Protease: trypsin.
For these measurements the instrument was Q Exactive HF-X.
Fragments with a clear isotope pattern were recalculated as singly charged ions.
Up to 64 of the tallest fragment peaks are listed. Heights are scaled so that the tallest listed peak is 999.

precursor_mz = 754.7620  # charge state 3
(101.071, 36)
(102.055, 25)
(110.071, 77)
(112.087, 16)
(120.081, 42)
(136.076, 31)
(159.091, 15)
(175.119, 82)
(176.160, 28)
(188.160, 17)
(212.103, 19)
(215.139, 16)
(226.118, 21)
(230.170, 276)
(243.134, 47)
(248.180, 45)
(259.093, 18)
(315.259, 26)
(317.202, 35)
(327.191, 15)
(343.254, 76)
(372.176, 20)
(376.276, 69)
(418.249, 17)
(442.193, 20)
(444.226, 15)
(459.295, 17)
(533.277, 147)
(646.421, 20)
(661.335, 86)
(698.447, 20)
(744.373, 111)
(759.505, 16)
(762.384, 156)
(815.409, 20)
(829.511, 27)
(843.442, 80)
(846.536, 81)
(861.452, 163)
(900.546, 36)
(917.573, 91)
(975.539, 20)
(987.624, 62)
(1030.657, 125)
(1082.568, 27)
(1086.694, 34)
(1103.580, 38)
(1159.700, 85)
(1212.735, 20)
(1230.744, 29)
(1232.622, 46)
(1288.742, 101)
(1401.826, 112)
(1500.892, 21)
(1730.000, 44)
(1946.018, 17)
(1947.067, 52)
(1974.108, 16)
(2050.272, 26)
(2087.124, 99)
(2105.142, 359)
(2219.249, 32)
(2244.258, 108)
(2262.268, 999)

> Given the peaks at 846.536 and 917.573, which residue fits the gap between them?
The spacing of 71.037 matches alanine (A), whose residue mass is 71.037.

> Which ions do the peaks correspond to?
y1 +R at 175.119; y3 +K[+229.1629]N at 646.421; y4 +I at 759.505; y5 +S at 846.536; y6 +A at 917.573; y6(2+) at 459.295; y7 +L at 1030.657; y8 +E at 1159.700; y9 +E at 1288.742; y10 +L at 1401.826; y11 +V at 1500.892; y13 +QT at 1730.000; b1 +[+229.1629]-S at 317.202; b2 +T at 418.249; b3 +D at 533.277; b4 +Q at 661.335; b5 +T at 762.384; b6 +V at 861.452; b8 +LE at 1103.580; b9 +E at 1232.622; b14 at 1974.108; y5-NH3 at 829.511; y6-NH3 at 900.546; b5-H2O at 744.373; b6-H2O at 843.442; precursor at 2262.268; LEE internal at 372.176; Q immonium at 101.071; E immonium at 102.055; R-NH3 immonium at 112.087; whole tag at 230.170

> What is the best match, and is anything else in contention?
[+229.1629]-STDQTVLEELASIK[+229.1629]NR 99%

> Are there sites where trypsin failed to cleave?
Missed cleavages: 1; C-terminal to K14.